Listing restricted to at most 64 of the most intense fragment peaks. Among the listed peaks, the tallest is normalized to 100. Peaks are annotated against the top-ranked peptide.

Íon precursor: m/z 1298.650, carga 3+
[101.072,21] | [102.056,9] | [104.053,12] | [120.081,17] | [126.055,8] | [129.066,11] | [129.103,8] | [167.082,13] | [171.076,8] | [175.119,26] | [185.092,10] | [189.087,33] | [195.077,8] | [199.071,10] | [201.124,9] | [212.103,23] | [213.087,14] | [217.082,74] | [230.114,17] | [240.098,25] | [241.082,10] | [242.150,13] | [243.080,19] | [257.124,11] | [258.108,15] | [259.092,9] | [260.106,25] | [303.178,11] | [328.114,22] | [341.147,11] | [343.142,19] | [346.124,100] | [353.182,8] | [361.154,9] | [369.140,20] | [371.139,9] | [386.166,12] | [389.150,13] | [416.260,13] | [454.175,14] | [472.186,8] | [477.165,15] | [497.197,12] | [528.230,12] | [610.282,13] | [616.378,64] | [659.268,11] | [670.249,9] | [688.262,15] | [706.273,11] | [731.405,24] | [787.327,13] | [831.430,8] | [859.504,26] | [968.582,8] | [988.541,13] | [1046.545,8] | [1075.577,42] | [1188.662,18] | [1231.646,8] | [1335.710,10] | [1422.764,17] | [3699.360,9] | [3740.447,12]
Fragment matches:
- y1, 175.119
- y2, 303.178
- y3, 416.260
- y5, 616.378
- y6, 731.405
- y7, 859.504
- y8, 988.541
- y9, 1075.577
- y10, 1188.662
- y12, 1422.764
- y18++, 1046.545
- y21++, 1231.646
- b2, 217.082
- b3, 346.124
- b4, 477.165
- b6, 706.273
- y14-NH3++, 831.430
- b2-H2O, 199.071
- b3-H2O, 328.114
- b6-H2O, 688.262
- b7-H2O, 787.327
- a2, 189.087
- internal TV, 201.124
- internal QT-H2O, 212.103
- internal QT, 230.114
- internal QE-H2O, 240.098
- internal EE-H2O, 241.082
- internal QL, 242.150
- internal QQ, 257.124
- internal QE, 258.108
- internal EE, 259.092
- internal MQ, 260.106
- internal MQT-H2O, 343.142
- internal MQT, 361.154
- internal EMQ-H2O, 371.139
- internal QQE, 386.166
- internal EMQ, 389.150
- imm. Q, 101.072
- imm. E, 102.056
- imm. M, 104.053
- imm. F, 120.081
Call: SEEMQTVQQEQLLQETQALQQSFLSEKDSLLQR at M+1 (90%)
Chemical formula: C164H270N46O61S; Calculated monoisotopic mass: 3891.9160 Da; Intensity explained: 77%; Cleavages seen: 16 of 32; Organism: Homo sapiens

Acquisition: Sample origin: Homo sapiens. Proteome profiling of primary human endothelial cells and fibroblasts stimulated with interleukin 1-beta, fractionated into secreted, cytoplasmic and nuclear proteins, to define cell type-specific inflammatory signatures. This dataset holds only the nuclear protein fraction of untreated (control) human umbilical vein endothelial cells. Sample conditions: strain: primary human umbilical vein endothelial cells (HUVEC); material: cells; extract: nuclear protein fraction; treatment: untreated control; method: Q Exactive, data-dependent label-free. Proteolysis was carried out with trypsin. Which fragmentation method? HCD.